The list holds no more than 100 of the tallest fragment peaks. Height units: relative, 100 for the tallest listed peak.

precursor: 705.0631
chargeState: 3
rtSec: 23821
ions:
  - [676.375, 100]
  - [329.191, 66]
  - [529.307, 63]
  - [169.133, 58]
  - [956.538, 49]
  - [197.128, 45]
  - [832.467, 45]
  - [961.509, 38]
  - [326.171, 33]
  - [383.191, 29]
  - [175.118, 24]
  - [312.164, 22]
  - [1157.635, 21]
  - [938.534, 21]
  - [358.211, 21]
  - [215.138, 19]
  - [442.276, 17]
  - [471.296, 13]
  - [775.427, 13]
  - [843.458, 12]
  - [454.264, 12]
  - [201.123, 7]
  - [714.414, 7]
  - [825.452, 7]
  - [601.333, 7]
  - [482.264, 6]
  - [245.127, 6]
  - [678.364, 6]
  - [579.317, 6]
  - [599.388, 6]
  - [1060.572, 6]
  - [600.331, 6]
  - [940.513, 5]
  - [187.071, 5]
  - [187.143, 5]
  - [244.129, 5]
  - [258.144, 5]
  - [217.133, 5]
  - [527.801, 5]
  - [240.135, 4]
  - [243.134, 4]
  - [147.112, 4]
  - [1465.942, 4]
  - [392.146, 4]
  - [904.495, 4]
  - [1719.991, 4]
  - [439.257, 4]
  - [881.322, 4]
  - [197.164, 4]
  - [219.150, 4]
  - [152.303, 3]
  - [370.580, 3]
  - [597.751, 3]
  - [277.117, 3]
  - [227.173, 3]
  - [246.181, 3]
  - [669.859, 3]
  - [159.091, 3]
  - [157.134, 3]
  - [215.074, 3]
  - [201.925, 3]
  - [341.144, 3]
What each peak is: 169.133: internal PV-CO | 175.118: y1 | 187.071: internal EG | 197.128: internal PV | 201.123: internal SI | 215.138: a2 | 217.133: internal PF-CO | 227.173: internal LL | 243.134: b2 | 244.129: internal DK | 245.127: internal PF | 312.164: y3-NH3 | 326.171: internal PVE | 329.191: y3 | 358.211: internal PFL | 383.191: internal PVEG | 439.257: internal LPVE | 442.276: y4 | 454.264: internal LDKP | 471.296: internal PFLL | 529.307: y5 | 579.317: y11++ | 669.859: b12++ | 676.375: y6 | 825.452: b7-H2O | 832.467: y8 | 843.458: b7 | 938.534: b8-H2O | 956.538: b8 | 961.509: y9 | 1060.572: y10 | 1157.635: y11
Likeliest peptide: ELDKPFLLPVEGVFSIPGR (prob. 0.99)
Error: +2.6 ppm | From protein: Elongation factor Tu (TRIADDRAFT_63365, B3S4D9) | Position in protein: 221-239 | Observed mass: 2112.167 Da | Order not fixed by the main ion series: E1-L2, D3-L7, P17-G18

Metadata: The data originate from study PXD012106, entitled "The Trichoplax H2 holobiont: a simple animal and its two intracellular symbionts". The sample under study is from Trichoplax sp. H2. Sample details: material: whole animals. Protein cleavage by trypsin. Note that the data were acquired on Q Exactive with HCD fragmentation.